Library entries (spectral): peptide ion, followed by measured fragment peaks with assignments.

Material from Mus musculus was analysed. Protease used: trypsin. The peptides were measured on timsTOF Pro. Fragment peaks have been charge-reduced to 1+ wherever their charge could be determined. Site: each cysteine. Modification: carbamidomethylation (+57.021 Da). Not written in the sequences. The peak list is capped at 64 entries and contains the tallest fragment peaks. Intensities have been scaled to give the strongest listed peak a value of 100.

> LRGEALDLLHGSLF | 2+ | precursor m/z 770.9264
Masse 249.148 Int. 3,
Masse 292.134 Int. 5,
Masse 345.110 Int. 3,
Masse 346.173 Int. 3,
Masse 357.218 Int. 3,
Masse 371.200 Int. 3,
Masse 395.204 Int. 4 = int(LHGS),
Masse 401.109 Int. 5,
Masse 406.211 Int. 4,
Masse 432.258 Int. 4,
Masse 435.242 Int. 7,
Masse 458.182 Int. 4,
Masse 477.229 Int. 4,
Masse 541.228 Int. 4,
Masse 557.282 Int. 4,
Masse 560.235 Int. 6,
Masse 560.278 Int. 11 = y5,
Masse 562.809 Int. 4,
Masse 575.333 Int. 5,
Masse 578.257 Int. 4,
Masse 592.260 Int. 3,
Masse 609.326 Int. 5,
Masse 621.305 Int. 3,
Masse 623.331 Int. 13 = b12-NH3^2,
Masse 646.210 Int. 4,
Masse 656.863 Int. 4,
Masse 674.887 Int. 4,
Masse 677.353 Int. 3,
Masse 686.843 Int. 4,
Masse 736.399 Int. 5,
Masse 749.408 Int. 3,
Masse 755.394 Int. 8 = b7,
Masse 761.912 Int. 4 = parent-H2O^2,
Masse 766.218 Int. 4,
Masse 773.378 Int. 3,
Masse 774.418 Int. 3,
Masse 776.349 Int. 3,
Masse 786.446 Int. 8 = y7,
Masse 803.478 Int. 4,
Masse 824.432 Int. 6,
Masse 869.497 Int. 3,
Masse 870.499 Int. 5,
Masse 884.469 Int. 4,
Masse 886.500 Int. 4,
Masse 900.503 Int. 3,
Masse 925.425 Int. 9,
Masse 953.582 Int. 9 = a9,
Masse 981.572 Int. 34 = b9,
Masse 984.566 Int. 5,
Masse 987.460 Int. 4,
Masse 1037.516 Int. 4,
Masse 1070.535 Int. 4,
Masse 1118.639 Int. 6 = b10,
Masse 1122.574 Int. 6,
Masse 1130.462 Int. 4,
Masse 1142.594 Int. 3,
Masse 1150.582 Int. 4,
Masse 1175.648 Int. 45 = b11,
Masse 1195.647 Int. 4,
Masse 1234.696 Int. 10 = a12,
Masse 1262.686 Int. 24 = b12,
Masse 1271.681 Int. 4 = y12,
Masse 1375.766 Int. 13 = b13,
Masse 1540.839 Int. 100 = parent
Confidence in the match: 0.99

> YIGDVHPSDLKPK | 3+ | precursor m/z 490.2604
Masse 237.134 Int. 3,
Masse 244.162 Int. 16 = y2,
Masse 249.154 Int. 10,
Masse 294.146 Int. 8,
Masse 300.116 Int. 15 = int(PSD),
Masse 302.156 Int. 5,
Masse 337.187 Int. 11,
Masse 357.213 Int. 6 = int(DLK),
Masse 367.643 Int. 4,
Masse 372.258 Int. 9 = y3,
Masse 381.184 Int. 26,
Masse 385.208 Int. 13 = int(IGDV),
Masse 392.740 Int. 4,
Masse 395.187 Int. 4,
Masse 409.179 Int. 41 = int(GDVH),
Masse 413.198 Int. 16 = int(PSDL),
Masse 437.173 Int. 4 = int(HPSD),
Masse 441.266 Int. 4,
Masse 451.238 Int. 4,
Masse 470.233 Int. 3,
Masse 475.253 Int. 3,
Masse 477.238 Int. 7,
Masse 485.339 Int. 6 = y4,
Masse 494.267 Int. 15,
Masse 522.267 Int. 19,
Masse 527.223 Int. 6,
Masse 541.295 Int. 42 = int(PSDLK),
Masse 544.239 Int. 19,
Masse 554.351 Int. 5,
Masse 572.232 Int. 13,
Masse 580.306 Int. 5,
Masse 584.281 Int. 9,
Masse 587.815 Int. 3 = y11-H2O^2,
Masse 616.301 Int. 3,
Masse 638.359 Int. 3,
Masse 643.292 Int. 3,
Masse 651.349 Int. 3,
Masse 660.349 Int. 8,
Masse 678.361 Int. 10,
Masse 685.316 Int. 7,
Masse 687.403 Int. 9 = y6,
Masse 690.281 Int. 3,
Masse 707.296 Int. 3,
Masse 708.296 Int. 16,
Masse 715.340 Int. 3,
Masse 740.455 Int. 3,
Masse 766.437 Int. 5 = y7-H2O,
Masse 768.434 Int. 7,
Masse 777.422 Int. 10,
Masse 784.453 Int. 100 = y7,
Masse 793.397 Int. 5,
Masse 803.355 Int. 8,
Masse 818.438 Int. 4,
Masse 821.381 Int. 13,
Masse 823.382 Int. 7,
Masse 897.439 Int. 6,
Masse 903.510 Int. 7 = y8-H2O,
Masse 921.520 Int. 13 = y8,
Masse 934.461 Int. 4,
Masse 949.476 Int. 14,
Masse 1062.562 Int. 4,
Masse 1135.604 Int. 6 = y10,
Masse 1192.632 Int. 26 = y11,
Masse 1305.716 Int. 12 = y12
Confidence in the match: 0.99

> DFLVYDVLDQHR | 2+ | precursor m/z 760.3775
Masse 235.107 Int. 10 = a2,
Masse 263.101 Int. 10 = b2,
Masse 277.138 Int. 5,
Masse 296.085 Int. 6,
Masse 313.188 Int. 3,
Masse 376.183 Int. 11 = b3,
Masse 376.196 Int. 9,
Masse 378.164 Int. 4 = int(VYD),
Masse 381.153 Int. 4 = int(DQH),
Masse 423.212 Int. 7 = y3-NH3,
Masse 440.231 Int. 6 = y3,
Masse 453.167 Int. 6,
Masse 464.191 Int. 5,
Masse 471.299 Int. 3,
Masse 472.327 Int. 3,
Masse 475.254 Int. 12 = b4,
Masse 480.170 Int. 7,
Masse 500.223 Int. 4,
Masse 523.168 Int. 4,
Masse 523.295 Int. 5,
Masse 555.265 Int. 11 = y4,
Masse 564.204 Int. 5,
Masse 570.336 Int. 4,
Masse 572.762 Int. 5,
Masse 573.292 Int. 4,
Masse 573.781 Int. 6,
Masse 590.697 Int. 4,
Masse 593.247 Int. 5,
Masse 609.343 Int. 5,
Masse 629.235 Int. 3,
Masse 632.361 Int. 3,
Masse 638.315 Int. 4 = b5,
Masse 640.753 Int. 3,
Masse 668.345 Int. 22 = y5,
Masse 691.357 Int. 5,
Masse 694.295 Int. 4,
Masse 719.381 Int. 4,
Masse 726.917 Int. 6,
Masse 751.383 Int. 5 = parent-H2O^2,
Masse 752.842 Int. 5,
Masse 758.294 Int. 4,
Masse 764.874 Int. 4,
Masse 767.415 Int. 26 = y6,
Masse 769.896 Int. 5,
Masse 792.860 Int. 3,
Masse 814.394 Int. 3,
Masse 817.448 Int. 4,
Masse 853.422 Int. 3,
Masse 882.442 Int. 35 = y7,
Masse 908.361 Int. 4,
Masse 929.547 Int. 7,
Masse 966.425 Int. 5,
Masse 968.553 Int. 5,
Masse 1028.506 Int. 4,
Masse 1045.505 Int. 100 = y8,
Masse 1048.506 Int. 5,
Masse 1051.235 Int. 5,
Masse 1122.610 Int. 3,
Masse 1144.582 Int. 25 = y9,
Masse 1253.632 Int. 4,
Masse 1257.670 Int. 19 = y10,
Masse 1258.621 Int. 4,
Masse 1337.688 Int. 8,
Masse 1343.690 Int. 3
Confidence in the match: 0.99